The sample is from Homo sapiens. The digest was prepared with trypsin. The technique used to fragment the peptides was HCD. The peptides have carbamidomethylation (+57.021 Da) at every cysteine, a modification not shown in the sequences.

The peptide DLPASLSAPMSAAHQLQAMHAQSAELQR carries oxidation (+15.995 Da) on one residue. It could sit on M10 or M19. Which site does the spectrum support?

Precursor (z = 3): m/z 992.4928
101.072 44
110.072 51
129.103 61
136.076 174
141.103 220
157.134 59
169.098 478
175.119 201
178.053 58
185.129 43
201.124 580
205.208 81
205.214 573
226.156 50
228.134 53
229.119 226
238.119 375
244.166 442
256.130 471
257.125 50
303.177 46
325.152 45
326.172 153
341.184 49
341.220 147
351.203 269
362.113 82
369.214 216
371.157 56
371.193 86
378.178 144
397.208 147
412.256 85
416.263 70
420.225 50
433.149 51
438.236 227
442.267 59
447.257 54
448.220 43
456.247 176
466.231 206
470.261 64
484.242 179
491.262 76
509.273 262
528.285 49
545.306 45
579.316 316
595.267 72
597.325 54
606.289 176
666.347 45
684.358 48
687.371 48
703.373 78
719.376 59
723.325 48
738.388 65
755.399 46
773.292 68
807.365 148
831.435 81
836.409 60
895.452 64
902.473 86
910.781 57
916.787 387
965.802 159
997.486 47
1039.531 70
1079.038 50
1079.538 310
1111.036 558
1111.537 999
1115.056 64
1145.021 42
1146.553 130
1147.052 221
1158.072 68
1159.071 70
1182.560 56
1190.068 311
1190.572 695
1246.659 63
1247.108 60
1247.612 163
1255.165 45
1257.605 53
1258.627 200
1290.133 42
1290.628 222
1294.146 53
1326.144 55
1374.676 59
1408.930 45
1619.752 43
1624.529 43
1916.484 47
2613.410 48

The signal assigned to b18^2 at 895.452 and y11 at 1257.605 is compatible with M19 and not with M10. The modified residue is M19: DLPASLSAPMSAAHQLQAM(ox)HAQSAELQR.

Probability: 0.99
Peak annotations: 101.072 Imm-Q | 110.072 Imm-H | 175.119 y1 | 201.124 a2 | 229.119 b2 | 238.119 int. PAS-18 | 256.130 int. PAS | 303.177 y2 | 326.172 b3 | 369.214 a4 | 371.193 int. ELQ | 397.208 b4 | 416.263 y3 | 456.247 a5 | 466.231 b5-18 | 484.242 b5 | 545.306 y4 | 579.316 b6-18 | 595.267 int. PMSAAH | 597.325 b6 | 666.347 b7-18 | 684.358 b7 | 703.373 y6 | 755.399 b8 | 831.435 y7 | 895.452 b18^2 | 902.473 y8 | 1039.531 y9 | 1079.038 y20-64^2 | 1111.036 y20^2 | 1111.537 y20^2 iso1 | 1146.553 y21^2 | 1147.052 y21^2 iso1 | 1158.072 y22-64^2 | 1190.068 y22^2 | 1190.572 y22^2 iso1 | 1257.605 y11 | 1290.133 y24^2